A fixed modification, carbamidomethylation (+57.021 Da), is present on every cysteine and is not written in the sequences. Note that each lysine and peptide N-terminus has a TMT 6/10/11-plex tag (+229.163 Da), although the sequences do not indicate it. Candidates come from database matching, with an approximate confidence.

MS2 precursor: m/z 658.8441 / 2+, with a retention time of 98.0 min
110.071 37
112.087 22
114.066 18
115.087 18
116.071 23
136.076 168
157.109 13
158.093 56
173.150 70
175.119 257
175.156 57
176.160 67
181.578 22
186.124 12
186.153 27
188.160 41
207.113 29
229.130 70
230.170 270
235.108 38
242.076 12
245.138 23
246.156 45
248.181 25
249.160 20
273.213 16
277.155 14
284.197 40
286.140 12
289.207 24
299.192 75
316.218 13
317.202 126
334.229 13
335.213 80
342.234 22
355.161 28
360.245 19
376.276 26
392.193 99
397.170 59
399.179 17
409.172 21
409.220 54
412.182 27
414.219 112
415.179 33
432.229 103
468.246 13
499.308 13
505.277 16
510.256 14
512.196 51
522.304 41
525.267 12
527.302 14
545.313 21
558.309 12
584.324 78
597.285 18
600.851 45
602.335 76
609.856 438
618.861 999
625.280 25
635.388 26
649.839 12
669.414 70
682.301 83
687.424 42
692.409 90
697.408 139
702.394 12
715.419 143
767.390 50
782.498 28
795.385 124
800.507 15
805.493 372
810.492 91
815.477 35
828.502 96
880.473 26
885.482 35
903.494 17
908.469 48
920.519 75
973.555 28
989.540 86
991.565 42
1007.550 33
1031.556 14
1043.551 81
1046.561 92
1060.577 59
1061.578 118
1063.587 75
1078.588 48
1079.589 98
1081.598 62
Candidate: S[+79.9663]DLGLIYAR
How sure: high
Elemental formula: C53[13C]4H95N13[15N]O19P | Bonds covered: 8 of 8 | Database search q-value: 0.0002 | Residues the ladder does not order: none
Interpreted peaks:
112.087  imm(R-NH3)
136.076  imm(Y)
157.109  y_1-H2O
158.093  y_1-NH3
175.119  y_1
229.130  y_2-NH3
230.170  intact tag
246.156  y_2
284.197  internal LGL
286.140  internal DLG
392.193  y_3-NH3
397.170  b_1
409.220  y_3
414.219  b_2-H3PO4
505.277  y_4-NH3
512.196  b_2
522.304  y_4
527.302  b_3-H3PO4
584.324  b_4-H3PO4
597.285  a_3
609.856  precursor-H3PO4++
625.280  b_3
635.388  y_5
649.839  precursor-H2O++
682.301  b_4
692.409  y_6
697.408  b_5-H3PO4
767.390  a_5
795.385  b_5
805.493  y_7
810.492  b_6-H3PO4
880.473  a_6
903.494  y_8-NH3
908.469  b_6
920.519  y_8
973.555  b_7-H3PO4

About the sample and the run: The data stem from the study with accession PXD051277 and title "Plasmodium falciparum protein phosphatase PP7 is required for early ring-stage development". The material is from Plasmodium falciparum 3D7. Experimental condition: strain: 3D7 DiCre PP7-HA:loxP; material: schizonts (saponin-lysed parasite pellet); medium: RPMI 1640 with Albumax II in human erythrocytes; extract: SMOAC phosphopeptide enrichment, basic reversed-phase fractionation; tmt channels: vehicle (DMSO) vs rapamycin-induced PP7 disruption, 5 each; fraction: fraction 4. The protein sample was treated with trypsin for digestion. Which instrument and fragmentation? Orbitrap Eclipse and HCD.